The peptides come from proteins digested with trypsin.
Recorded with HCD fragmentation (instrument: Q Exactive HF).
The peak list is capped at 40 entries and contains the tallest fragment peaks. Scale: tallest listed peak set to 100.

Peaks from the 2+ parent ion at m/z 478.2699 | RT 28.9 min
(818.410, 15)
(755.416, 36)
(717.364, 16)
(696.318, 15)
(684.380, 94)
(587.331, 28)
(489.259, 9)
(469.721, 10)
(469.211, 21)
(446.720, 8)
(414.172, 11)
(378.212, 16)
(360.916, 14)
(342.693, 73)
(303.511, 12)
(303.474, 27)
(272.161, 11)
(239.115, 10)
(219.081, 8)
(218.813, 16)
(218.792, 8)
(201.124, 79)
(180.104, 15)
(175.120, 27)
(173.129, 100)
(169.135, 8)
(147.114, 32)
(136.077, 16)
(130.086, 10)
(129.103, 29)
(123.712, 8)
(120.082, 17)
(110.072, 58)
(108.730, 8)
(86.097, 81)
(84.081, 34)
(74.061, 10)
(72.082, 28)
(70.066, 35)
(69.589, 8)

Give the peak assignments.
[(175.120, "y1 +R"), (587.331, "y5"), (684.380, "y6 +P"), (342.693, "y6++"), (755.416, "y7 +A"), (378.212, "y7++"), (201.124, "b2 +SI"), (272.161, "b3 +A"), (173.129, "a2"), (70.066, "P immonium"), (86.097, "L/I immonium")]

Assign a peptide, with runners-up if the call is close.
SIAPGQNIR (0.98)

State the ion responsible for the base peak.
Ion: a2. m/z: 173.129. Corresponds to the first 2 residues (SI), charge 1+, minus CO.

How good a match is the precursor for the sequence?
Expected m/z 478.2696; deviation +0.6 ppm.

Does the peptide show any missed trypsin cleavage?
No site was missed.

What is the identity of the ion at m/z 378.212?
m/z 378.212: y7++, the last 7 residues (APGQNIR), charge 2+.